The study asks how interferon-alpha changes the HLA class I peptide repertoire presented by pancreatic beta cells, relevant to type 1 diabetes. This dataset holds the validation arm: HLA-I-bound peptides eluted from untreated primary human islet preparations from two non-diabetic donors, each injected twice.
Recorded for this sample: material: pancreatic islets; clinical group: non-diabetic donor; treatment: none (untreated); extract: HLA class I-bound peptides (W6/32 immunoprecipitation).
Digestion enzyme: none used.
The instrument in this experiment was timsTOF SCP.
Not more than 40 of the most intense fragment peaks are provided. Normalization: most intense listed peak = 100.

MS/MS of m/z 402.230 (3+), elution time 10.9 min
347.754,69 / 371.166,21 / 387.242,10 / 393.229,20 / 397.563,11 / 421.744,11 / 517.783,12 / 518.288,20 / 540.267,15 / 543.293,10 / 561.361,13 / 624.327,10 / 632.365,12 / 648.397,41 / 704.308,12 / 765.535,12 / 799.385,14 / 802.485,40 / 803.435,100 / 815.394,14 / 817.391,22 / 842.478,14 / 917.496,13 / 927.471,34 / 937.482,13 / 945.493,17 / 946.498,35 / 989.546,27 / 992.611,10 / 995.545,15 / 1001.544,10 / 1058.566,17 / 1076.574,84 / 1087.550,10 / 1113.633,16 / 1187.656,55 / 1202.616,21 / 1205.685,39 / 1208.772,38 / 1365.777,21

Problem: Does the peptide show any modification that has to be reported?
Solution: No, there is none to report.

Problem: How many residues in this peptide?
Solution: Its length is 11 residues.

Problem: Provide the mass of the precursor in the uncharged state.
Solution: It comes to 1203.668 Da, via (m/z − 1.00728) × 3.

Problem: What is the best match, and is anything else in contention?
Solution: KSFGHSSTLIK
Estimated confidence: 99%

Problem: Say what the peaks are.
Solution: y7^2 (393.229), y8^2 (421.744), b5-17 (540.267), y5 (561.361), y6 (648.397), y8 (842.478), a9 (917.496), b9-18 (927.471), b9 (945.493), y9 (989.546), b10 (1058.566), y10 (1076.574)